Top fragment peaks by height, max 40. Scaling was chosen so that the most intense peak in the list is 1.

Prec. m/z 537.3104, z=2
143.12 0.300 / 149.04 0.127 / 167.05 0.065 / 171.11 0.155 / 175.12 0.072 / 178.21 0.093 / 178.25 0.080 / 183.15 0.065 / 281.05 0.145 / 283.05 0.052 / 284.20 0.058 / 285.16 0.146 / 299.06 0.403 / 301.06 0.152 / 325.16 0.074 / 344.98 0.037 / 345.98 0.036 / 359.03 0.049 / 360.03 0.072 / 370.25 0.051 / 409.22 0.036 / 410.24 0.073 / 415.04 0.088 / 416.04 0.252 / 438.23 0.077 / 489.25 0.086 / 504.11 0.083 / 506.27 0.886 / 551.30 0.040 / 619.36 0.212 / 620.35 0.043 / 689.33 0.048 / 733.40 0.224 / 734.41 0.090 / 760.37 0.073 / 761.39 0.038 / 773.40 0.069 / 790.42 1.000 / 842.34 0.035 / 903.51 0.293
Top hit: GLLGNLPAYR
Confidence: very strong
Close rivals: -
Modified residues: none; Molecular formula: C49H80N14O13; Calculated mass: 1072.6029 Da; Intensity explained: 60%; Backbone bonds with an ion: 7 of 9; Observed mass: 1072.606 Da
Peaks accounted for: 143.12 [a2], 171.11 [b2], 175.12 [y1], 284.20 [b3], 285.16 [LGN internal], 409.22 [y3], 438.23 [b5-NH3], 489.25 [y4-NH3], 506.27 [y4], 619.36 [y5], 733.40 [y6], 773.40 [y7-NH3], 790.42 [y7], 903.51 [y8]

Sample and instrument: Organism: Pyropia haitanensis. Sample details: material: thalli; treatment: hydrated (control). The protein sample was treated with trypsin for digestion. How were the spectra acquired? On Orbitrap Fusion Lumos, using HCD.